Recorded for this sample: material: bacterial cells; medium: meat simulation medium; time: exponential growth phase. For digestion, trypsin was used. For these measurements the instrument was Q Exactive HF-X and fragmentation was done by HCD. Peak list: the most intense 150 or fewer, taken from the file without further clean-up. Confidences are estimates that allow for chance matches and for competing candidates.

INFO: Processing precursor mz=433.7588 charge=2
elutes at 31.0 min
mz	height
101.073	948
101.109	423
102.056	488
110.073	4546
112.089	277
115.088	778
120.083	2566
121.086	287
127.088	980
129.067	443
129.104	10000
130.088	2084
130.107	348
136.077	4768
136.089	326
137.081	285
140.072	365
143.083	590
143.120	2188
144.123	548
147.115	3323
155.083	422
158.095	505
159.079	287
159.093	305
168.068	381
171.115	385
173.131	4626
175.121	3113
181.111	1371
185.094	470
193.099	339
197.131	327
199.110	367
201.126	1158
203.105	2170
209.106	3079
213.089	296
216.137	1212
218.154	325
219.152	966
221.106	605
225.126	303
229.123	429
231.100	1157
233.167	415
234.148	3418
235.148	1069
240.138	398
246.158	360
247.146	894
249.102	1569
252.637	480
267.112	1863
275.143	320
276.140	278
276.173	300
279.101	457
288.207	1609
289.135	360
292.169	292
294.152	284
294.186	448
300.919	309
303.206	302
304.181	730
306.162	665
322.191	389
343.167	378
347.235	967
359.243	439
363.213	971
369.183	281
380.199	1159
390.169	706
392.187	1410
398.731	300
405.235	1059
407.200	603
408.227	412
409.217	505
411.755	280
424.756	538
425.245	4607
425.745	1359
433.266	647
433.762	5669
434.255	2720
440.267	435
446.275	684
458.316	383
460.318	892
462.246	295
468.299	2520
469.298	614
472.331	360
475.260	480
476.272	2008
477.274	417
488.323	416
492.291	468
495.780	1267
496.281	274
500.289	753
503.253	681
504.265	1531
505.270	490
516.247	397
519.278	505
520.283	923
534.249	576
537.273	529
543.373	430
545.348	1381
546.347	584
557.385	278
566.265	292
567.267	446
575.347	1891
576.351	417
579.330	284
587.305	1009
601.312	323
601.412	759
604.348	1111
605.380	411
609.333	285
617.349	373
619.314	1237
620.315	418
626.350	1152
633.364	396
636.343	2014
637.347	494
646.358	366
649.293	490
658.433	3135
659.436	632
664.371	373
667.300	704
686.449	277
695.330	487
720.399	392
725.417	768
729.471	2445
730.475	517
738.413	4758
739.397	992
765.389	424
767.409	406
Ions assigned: 147.115 y1 +K; 234.148 y2 +S; 347.235 y3 +I; 476.272 y4 +E; 575.347 y5 +V; 292.169 b2 +YK; 520.283 b4 +VE; 633.364 b5 +I; 720.399 b6 +S; 129.104 y1-H2O; 130.088 y1-NH3; 216.137 y2-H2O; 275.143 b2-NH3; 503.253 b4-NH3; 492.291 a4; 424.756 precursor-H2O++; 425.245 precursor-NH3++; 101.109 Imm-K; 102.056 Imm-E; 136.077 Imm-Y; 130.107 y1-H2O isotope; 137.081 Imm-Y isotope; 425.745 precursor-NH3++ isotope; 477.274 y4 isotope; 576.351 y5 isotope
Potential peptides: {"YKVEISK": "95%"}
Modifications: none
Monoisotopic mass: 865.4909 Da
Mass error: +14.0 ppm
Intensity explained: 27%
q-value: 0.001
Protein match: PRD domain-containing protein (RAK27_00185, A0AAW9JL12)
Protein's organism: Carnobacterium maltaromaticum
Observed mass: 865.503 Da
Stretches of unproven order: Y1-K2
Likely interfering peptide: TEVENFK (2+), giving 231.100 b2; 294.186 y2; 408.227 y3; 537.273 y4; 636.343 y5; 765.389 y6